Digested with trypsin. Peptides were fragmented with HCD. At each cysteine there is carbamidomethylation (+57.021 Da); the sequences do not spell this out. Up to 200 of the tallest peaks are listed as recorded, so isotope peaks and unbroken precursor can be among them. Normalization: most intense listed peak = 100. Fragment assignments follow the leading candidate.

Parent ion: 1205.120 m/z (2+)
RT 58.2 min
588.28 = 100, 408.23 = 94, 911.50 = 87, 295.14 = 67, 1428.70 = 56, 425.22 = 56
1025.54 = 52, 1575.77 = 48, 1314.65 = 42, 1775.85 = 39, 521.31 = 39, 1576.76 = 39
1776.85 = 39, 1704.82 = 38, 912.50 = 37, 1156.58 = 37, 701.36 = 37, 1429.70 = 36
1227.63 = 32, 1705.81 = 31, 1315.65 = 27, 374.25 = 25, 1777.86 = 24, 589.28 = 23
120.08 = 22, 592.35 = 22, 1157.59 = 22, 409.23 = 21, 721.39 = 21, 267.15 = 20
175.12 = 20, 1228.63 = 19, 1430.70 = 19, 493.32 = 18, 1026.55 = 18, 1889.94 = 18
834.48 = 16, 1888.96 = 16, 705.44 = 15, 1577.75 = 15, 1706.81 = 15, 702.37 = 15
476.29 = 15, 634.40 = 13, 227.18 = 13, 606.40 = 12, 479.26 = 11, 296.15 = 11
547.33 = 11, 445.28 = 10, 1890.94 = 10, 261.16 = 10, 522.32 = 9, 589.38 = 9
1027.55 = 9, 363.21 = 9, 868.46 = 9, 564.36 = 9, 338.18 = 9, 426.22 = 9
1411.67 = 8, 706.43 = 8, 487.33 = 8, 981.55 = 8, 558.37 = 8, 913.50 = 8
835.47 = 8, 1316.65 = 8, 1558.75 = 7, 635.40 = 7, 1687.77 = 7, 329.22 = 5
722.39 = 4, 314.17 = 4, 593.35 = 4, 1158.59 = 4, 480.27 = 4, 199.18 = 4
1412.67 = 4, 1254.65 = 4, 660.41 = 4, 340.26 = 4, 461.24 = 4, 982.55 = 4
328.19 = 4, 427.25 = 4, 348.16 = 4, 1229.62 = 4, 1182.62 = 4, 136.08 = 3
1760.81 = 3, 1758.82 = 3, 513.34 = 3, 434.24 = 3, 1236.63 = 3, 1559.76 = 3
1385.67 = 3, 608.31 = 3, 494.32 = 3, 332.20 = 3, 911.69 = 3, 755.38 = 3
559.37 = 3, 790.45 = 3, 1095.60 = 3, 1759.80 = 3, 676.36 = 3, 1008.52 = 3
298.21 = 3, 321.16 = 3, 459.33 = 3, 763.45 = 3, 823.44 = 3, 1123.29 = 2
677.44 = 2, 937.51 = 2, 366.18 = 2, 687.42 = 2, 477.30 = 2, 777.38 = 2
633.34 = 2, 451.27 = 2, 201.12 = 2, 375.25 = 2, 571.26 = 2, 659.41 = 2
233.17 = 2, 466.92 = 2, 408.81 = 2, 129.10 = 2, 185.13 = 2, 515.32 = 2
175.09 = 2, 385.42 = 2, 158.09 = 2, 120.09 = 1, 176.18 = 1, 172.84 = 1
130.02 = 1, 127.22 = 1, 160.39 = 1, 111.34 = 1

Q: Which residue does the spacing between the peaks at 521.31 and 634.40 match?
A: Subtraction gives 113.09, which matches the residue mass of leucine or isoleucine (L/I) (113.08).

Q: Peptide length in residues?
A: Length: 20 residues.

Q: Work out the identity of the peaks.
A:
175.12,y1
338.18,y2
425.22,y3
588.28,y4
701.36,y5
911.50,y7
1025.54,y8
1156.58,y9
1227.63,y10
1314.65,y11
1428.70,y12
1575.77,y13
1704.82,y14
1775.85,y15
295.14,b2
408.23,b3
521.31,b4
634.40,b5
705.44,b6
834.48,b7
981.55,b8
1182.62,b10
158.09,y1-NH3
321.16,y2-NH3
571.26,y4-NH3
1008.52,y8-NH3
1411.67,y12-NH3
1558.75,y13-NH3
1758.82,y15-NH3
687.42,b6-H2O
1236.63,b11-NH3
267.15,a2
493.32,a4
606.40,a5
677.44,a6
185.13,internal-LA
199.18,internal-LL-CO
227.18,internal-LL
233.17,internal-FL-CO
261.16,internal-FL
298.21,internal-LLA
314.17,internal-LAE
340.26,internal-LLL
348.16,internal-AEF
374.25,internal-FLL
427.25,internal-LLAE
461.24,internal-LAEF
487.33,internal-FLLL
120.08,Imm-F
136.08,Imm-Y
296.15,b2 isotope
375.25,internal-FLL isotope
409.23,b3 isotope
426.22,y3 isotope
494.32,a4 isotope
522.32,b4 isotope
589.28,y4 isotope
635.40,b5 isotope
702.37,y5 isotope
835.47,b7 isotope
912.50,y7 isotope
913.50,y7 2nd isotope
982.55,b8 isotope
1026.55,y8 isotope
1027.55,y8 2nd isotope
1157.59,y9 isotope
1158.59,y9 2nd isotope
1228.63,y10 isotope
1229.62,y10 2nd isotope
1315.65,y11 isotope
1316.65,y11 2nd isotope
1412.67,y12-NH3 isotope
1429.70,y12 isotope
1430.70,y12 2nd isotope
1559.76,y13-NH3 isotope
1705.81,y14 isotope
1706.81,y14 2nd isotope
1776.85,y15 isotope
1777.86,y15 2nd isotope

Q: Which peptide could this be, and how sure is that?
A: FFLLLAEFNSAMNPIIYSYR
Est. probability: 99%
Lower-ranked matches: none

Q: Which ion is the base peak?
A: The peak at m/z 588.28 is y4: the last 4 residues (YSYR), charge 1+.

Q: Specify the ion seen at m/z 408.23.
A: mz=408.23; ion=b3; description=the first 3 residues (FFL), charge 1+